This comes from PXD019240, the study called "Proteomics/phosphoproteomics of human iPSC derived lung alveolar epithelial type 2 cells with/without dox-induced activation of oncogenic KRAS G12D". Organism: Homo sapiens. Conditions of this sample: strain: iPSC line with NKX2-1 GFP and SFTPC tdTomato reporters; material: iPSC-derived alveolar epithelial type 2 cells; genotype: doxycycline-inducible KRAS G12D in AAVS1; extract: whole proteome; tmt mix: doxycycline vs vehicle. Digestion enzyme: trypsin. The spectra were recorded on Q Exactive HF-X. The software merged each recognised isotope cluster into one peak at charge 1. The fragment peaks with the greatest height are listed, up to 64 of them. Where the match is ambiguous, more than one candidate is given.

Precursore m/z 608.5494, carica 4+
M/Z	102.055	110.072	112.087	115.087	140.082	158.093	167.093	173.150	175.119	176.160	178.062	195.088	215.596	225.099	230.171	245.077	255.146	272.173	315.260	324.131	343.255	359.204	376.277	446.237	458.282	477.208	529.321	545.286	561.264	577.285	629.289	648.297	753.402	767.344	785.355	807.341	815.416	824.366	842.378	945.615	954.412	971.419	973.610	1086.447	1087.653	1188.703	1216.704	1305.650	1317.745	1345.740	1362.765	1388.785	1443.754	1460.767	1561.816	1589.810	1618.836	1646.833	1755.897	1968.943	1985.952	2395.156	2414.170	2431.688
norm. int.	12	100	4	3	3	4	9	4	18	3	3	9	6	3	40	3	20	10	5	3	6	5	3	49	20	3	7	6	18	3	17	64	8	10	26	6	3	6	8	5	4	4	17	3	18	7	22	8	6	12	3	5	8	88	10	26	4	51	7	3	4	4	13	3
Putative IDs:
1. (+229.16)-IDASK(+229.16)NEEDEGHSN(+0.98)SSPR (confidence 99%)
Modifications: a TMT 6/10/11-plex tag on the N-terminus, a TMT 6/10/11-plex tag on K5 and deamidation on N14 | Precursor mass error: +0.8 ppm | Backbone bonds with an ion: 16 of 17 | Measured neutral mass: 2430.168 Da
Fragment ions:
ion	m/z
y1	175.12
y2	272.17
y3	359.20
y4	446.24
y5	561.26
y6	648.30
y7	785.36
y8	842.38
y9	971.42
y10	1086.45
b1	343.26
b2	458.28
b3	529.32
b5	973.61
b6	1087.65
b7	1216.70
b8	1345.74
b9	1460.77
b10	1589.81
b11	1646.83
b14	1985.95
y1-NH3	158.09
y2-NH3	255.15
y7-H2O	767.34
y8-H2O	824.37
y9-H2O^2+	477.21
a1	315.26
a5	945.62
a7	1188.70
a8	1317.75
a10	1561.82
a11	1618.84
GH-CO internal	167.09
GH internal	195.09
HS internal	225.10
ED internal	245.08
EGH internal	324.13
immonium E	102.06
immonium H	110.07
immonium R-NH3	112.09
whole tag	230.17